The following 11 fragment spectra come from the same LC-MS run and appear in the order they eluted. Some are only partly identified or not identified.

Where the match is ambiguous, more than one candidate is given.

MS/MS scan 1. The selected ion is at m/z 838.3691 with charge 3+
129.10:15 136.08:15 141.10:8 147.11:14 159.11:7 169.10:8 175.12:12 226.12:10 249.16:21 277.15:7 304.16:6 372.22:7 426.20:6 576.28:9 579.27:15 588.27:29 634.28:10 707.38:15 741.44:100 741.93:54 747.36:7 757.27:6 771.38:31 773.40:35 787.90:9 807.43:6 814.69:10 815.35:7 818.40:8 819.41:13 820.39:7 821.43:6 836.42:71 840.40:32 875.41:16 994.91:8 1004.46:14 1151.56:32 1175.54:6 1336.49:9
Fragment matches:
y1: 175.12
y7: 771.38
y19²⁺: 994.91
y23³⁺: 814.69
b2: 169.10
b4: 426.20
y7-CH4SO: 707.38
a2: 141.10
Top candidate: APQEVEEDDGRSGAGEDPPM(ox)PASR, weak, 60% or something unlisted, weak, 40%

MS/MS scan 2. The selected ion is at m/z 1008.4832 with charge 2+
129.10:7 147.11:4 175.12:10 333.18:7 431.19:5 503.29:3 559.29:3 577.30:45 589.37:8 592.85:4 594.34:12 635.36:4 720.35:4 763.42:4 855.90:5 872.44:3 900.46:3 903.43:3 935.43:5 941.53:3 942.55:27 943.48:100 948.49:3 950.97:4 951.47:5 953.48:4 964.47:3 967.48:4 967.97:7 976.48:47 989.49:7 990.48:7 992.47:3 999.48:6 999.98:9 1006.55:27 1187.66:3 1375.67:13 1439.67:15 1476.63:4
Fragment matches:
y1: 147.11
y3: 333.18
y5: 577.30
y16²⁺: 950.97
b5: 635.36
b6: 763.42
b8: 948.49
b12: 1439.67
b12²⁺: 720.35
b16²⁺: 935.43
y1-H2O: 129.10
y5-H2O: 559.29
b12-CH4SO: 1375.67
prec-CH4SO²⁺: 976.48
prec-H2O²⁺: 999.48
prec-NH3²⁺: 999.98
int. PFGE: 431.19
y16²⁺ M+1: 951.47
Top candidate: DRLHLQGQTM(ox)QDPFGEK, strong, 90%
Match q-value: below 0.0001
Protein: Ubiquitin-conjugating enzyme E2 Z (UBE2Z, Q9H832)
Organism: Homo sapiens
Order taken from the database: R2-L5, G7-Q8, T9-D12, P13-F14, G15-E16

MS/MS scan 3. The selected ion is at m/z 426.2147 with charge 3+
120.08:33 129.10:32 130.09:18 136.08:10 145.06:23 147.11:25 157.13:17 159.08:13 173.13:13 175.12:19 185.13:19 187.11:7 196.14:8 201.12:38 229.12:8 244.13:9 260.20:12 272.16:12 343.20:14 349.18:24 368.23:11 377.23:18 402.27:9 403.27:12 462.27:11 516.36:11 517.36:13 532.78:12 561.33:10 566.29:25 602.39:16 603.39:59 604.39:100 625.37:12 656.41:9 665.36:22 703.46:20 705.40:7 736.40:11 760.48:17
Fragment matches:
y1: 175.12
y3: 349.18
y4: 462.27
y9²⁺: 532.78
imm. F: 120.08
Top candidate: DPFRDSPLSSR, strong, 90%
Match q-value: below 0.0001
Protein: Heat shock protein beta-8 (HSPB8, Q9UJY1)
Organism: Homo sapiens
Order taken from the database: D1-P2, F3-P7

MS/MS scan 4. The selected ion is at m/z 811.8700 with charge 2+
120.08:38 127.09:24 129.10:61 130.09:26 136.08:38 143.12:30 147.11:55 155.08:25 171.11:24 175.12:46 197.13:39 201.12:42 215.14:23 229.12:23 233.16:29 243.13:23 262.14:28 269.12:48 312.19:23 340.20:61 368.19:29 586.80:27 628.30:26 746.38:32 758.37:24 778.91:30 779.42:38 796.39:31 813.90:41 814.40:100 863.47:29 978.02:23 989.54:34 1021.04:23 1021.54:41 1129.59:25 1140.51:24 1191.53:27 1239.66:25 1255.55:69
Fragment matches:
y1: 147.11
y2: 262.14
y10: 1140.51
b2: 155.08
b3: 269.12
b4: 368.19
y1-H2O: 129.10
y1-NH3: 130.09
y11-CH4SO: 1191.53
a2: 127.09
a4: 340.20
Top candidate: GPNVDSSTDM(ox)LVEDK, strong, 90%
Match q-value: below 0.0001
Protein: Phosphatidylinositol-3,5-bisphosphate 3-phosphatase MTMR3 (MTMR3, Q13615)
Organism: Homo sapiens
Order taken from the database: G1-P2, S6-E13

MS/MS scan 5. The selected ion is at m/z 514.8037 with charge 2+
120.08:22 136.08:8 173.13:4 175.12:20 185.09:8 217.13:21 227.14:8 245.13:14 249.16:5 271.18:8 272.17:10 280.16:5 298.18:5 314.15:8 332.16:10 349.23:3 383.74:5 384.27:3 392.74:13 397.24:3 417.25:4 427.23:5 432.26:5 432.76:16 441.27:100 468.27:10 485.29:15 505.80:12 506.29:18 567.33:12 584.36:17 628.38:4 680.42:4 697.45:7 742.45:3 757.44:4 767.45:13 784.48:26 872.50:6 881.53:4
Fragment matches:
y1: 175.12
y7: 872.50
prec-H2O²⁺: 505.80
prec-NH3²⁺: 506.29
Top candidate: RIEVARER, moderate, 75% or RARVELER, very weak, 5% or something unlisted, very weak, 20%
Another sequence also explains some of the peaks.

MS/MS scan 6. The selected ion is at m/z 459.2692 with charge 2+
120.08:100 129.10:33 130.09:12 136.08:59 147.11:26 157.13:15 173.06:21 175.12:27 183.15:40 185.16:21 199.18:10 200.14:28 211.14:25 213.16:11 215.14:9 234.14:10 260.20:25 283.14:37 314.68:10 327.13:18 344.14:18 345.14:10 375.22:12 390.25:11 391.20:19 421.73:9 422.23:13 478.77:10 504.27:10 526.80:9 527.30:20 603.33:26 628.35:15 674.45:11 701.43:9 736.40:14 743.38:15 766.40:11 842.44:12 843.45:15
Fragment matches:
y1: 147.11
y2: 234.14
y6: 674.45
b2: 173.06
b4: 345.14
y1-H2O: 129.10
y1-NH3: 130.09
b4-H2O: 327.13
Top candidate: DGATLILSK, strong, 90%
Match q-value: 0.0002
Protein: Plexin-B2 (PLXNB2, O15031)
Organism: Homo sapiens
Order taken from the database: D1-G2

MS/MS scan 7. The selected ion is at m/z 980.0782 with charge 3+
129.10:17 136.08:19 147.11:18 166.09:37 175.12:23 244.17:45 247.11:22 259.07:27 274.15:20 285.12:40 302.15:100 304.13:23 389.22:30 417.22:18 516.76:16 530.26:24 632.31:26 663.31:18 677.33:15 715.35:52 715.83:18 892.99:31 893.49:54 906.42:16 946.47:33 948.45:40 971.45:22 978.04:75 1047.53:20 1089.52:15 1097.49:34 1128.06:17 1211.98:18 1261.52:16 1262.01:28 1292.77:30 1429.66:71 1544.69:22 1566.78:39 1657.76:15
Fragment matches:
y1: 175.12
y20²⁺: 1211.98
y21²⁺: 1261.52
b2: 247.11
b3: 304.13
b4: 417.22
b8: 906.42
a4: 389.22
y21²⁺ M+1: 1262.01
Top candidate: VM(ox)GIVENM(ox)SGFTC(cam)PHC(cam)TEC(cam)TSVFSR, strong, 90%
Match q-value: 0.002
Protein: Cytosolic Fe-S cluster assembly factor NUBP2 (NUBP2, Q9Y5Y2)
Organism: Homo sapiens
Order taken from the database: V1-M2, E6-M8, S9-S24

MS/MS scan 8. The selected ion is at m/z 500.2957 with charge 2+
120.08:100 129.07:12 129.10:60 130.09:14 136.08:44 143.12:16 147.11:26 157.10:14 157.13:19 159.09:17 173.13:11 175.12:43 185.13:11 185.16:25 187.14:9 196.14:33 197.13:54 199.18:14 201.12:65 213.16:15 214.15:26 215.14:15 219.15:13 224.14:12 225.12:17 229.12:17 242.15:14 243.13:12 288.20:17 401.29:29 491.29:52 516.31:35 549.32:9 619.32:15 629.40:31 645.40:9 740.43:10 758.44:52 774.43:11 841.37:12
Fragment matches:
y1: 175.12
y2: 288.20
y3: 401.29
y4: 516.31
y5: 629.40
y6: 758.44
b2: 242.15
y6-H2O: 740.43
b2-H2O: 224.14
b2-NH3: 225.12
a2: 214.15
prec-H2O²⁺: 491.29
Top candidate: QIELDLLR, very strong, 99%
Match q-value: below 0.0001
Protein: TBC1 domain family member 2B (TBC1D2B, Q9UPU7)
Organism: Homo sapiens
Order taken from the database: Q1-I2

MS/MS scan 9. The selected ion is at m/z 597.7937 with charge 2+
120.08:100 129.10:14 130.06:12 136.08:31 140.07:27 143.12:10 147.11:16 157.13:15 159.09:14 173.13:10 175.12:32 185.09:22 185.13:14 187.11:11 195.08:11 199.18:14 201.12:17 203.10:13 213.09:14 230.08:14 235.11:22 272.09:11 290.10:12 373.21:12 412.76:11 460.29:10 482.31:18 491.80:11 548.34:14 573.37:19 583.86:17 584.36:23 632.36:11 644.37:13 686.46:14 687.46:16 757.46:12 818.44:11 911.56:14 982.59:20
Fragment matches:
y1: 147.11
y6: 632.36
y7: 818.44
b3: 230.08
y1-H2O: 129.10
y2-NH3: 187.11
imm. F: 120.08
imm. W: 159.09
Top candidate: DGGFWTVIDGK, strong, 90%
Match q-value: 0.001
Protein: E3 ubiquitin-protein ligase HERC2 (HERC2, O95714)
Organism: Homo sapiens
Order taken from the database: D1-G3, T6-G10

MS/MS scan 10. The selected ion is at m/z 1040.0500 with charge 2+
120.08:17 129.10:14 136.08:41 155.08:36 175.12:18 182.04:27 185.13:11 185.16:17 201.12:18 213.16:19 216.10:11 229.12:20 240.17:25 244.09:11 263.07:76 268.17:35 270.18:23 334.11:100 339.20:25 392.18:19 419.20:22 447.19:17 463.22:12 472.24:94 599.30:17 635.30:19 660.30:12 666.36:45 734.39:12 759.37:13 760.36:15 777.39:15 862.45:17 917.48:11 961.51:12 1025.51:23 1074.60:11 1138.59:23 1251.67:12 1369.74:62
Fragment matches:
y1: 175.12
y6: 734.39
y7: 862.45
y8: 1025.51
y9: 1138.59
y10: 1251.67
b2: 213.16
b3: 270.18
y8-CH4SO: 961.51
y9-CH4SO: 1074.60
a2: 185.16
int. AM(ox)D: 334.11
int. AM(ox)DI: 447.19
imm. Y: 136.08
Top candidate: VLGVDQSEILYQAM(ox)DIIR, strong, 90%
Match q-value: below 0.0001
Protein: Protein arginine N-methyltransferase 3 (PRMT3, O60678)
Organism: Homo sapiens
Order taken from the database: V1-L2, V4-E8, A13-I17

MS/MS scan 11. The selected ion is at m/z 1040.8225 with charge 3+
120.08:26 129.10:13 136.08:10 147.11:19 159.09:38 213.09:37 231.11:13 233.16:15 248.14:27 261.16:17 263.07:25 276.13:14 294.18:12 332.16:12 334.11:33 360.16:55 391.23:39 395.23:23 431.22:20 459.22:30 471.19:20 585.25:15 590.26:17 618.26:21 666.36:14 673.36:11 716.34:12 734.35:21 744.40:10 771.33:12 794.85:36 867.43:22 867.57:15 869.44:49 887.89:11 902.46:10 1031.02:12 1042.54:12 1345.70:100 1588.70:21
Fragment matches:
y1: 147.11
y2: 294.18
y3: 395.23
y7: 869.44
y13: 1588.70
y13²⁺: 794.85
y14²⁺: 887.89
b2: 261.16
y1-H2O: 129.10
a2: 233.16
int. PTEEQ: 585.25
int. PTEEQW: 771.33
imm. F: 120.08
imm. Y: 136.08
imm. W: 159.09
Top candidate: IFETLGTPTEEQWPDM(ox)C(cam)SLPDYVTFK, strong, 90%
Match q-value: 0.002
Protein: Cyclin-dependent kinase 7 (CDK7, P50613)
Organism: Homo sapiens
Order taken from the database: I1-F2, E3-Q12, P14-L19, P20-V23

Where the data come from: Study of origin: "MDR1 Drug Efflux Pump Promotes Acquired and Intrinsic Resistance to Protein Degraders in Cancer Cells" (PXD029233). The sample comes from Homo sapiens. Recorded for this sample: strain: SUM159; material: cancer cells; resistance: MZ1-resistant; extract: total proteome. Proteins were subjected to digestion with trypsin. Spectra were acquired by HCD fragmentation.